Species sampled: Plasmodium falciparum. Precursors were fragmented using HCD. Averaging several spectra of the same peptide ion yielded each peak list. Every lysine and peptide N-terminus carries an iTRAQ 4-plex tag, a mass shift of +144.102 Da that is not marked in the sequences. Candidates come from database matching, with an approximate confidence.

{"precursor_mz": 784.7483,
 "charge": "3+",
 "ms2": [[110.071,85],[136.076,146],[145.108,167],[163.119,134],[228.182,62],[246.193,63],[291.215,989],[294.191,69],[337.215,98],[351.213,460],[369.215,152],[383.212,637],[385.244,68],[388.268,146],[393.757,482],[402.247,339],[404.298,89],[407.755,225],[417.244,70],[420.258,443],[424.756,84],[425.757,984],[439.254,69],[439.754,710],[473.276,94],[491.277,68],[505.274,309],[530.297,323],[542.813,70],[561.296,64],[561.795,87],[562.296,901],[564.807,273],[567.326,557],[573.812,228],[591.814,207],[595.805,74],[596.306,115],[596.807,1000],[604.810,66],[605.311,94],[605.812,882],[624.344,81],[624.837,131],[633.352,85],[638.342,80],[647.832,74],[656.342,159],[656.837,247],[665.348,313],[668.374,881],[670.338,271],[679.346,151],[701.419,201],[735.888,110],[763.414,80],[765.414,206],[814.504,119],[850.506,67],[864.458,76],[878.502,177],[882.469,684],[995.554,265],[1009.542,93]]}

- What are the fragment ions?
  tag ion	145.11
y1	291.22
b4²⁺	383.21
y2-H2O	402.25
y2	420.26
b5²⁺	439.75
b6²⁺	505.27
b7²⁺	562.30
y3	567.33
b8-H2O²⁺	596.81
b8²⁺	605.81
y4	668.37
b9-H2O²⁺	670.34
b9²⁺	679.35
b4-CH4SO	701.42
b10²⁺	735.89
parent-CH4SO³⁺	763.41
b4	765.41
b5-CH4SO	814.50
a5	850.51
y6-H2O	864.46
b5	878.50
y6	882.47
y7	995.55
b6	1009.54

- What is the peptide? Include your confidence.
  KSM(+15.99)NIMNSFLVDTFEK
Confidence: 99%

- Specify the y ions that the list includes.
  y1, y2, y3, y4, y6 and y7.

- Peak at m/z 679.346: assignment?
  The signal at m/z 679.346 corresponds to b9²⁺, namely the first 9 residues (KSMNIMNSF), charge 2+.

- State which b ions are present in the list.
  b4, b5, b6, b7, b8, b9 and b10.